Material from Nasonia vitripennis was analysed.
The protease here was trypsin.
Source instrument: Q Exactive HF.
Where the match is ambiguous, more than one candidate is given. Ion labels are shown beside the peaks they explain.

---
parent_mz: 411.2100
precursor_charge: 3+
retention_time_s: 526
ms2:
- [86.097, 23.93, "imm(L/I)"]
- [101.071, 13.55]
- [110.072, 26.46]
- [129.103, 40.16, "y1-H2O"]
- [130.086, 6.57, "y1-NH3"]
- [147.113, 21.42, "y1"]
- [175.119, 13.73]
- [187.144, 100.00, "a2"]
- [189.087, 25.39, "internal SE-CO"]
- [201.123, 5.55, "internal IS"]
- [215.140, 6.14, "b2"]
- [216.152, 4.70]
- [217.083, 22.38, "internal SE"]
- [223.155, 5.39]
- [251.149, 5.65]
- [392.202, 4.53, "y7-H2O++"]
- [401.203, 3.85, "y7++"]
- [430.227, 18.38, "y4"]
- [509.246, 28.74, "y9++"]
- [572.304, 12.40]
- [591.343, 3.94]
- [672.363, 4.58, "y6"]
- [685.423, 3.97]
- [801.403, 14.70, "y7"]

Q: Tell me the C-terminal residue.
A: Lysine, symbol K.

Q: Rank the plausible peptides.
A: TISEENKPGEK
Conf.: confident, 99%

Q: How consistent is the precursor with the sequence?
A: With a calculated m/z of 411.2103, the error comes to -0.8 ppm.

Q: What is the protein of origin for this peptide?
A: Succinate dehydrogenase [ubiquinone] flavoprotein subunit, mitochondrial (100119074, A0A7M6UDF0), residues 467 to 477.

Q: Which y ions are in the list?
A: y1, y4, y6, y7 and y9.

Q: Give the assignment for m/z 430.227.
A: m/z 430.227: y4, the last 4 residues (PGEK), charge 1+.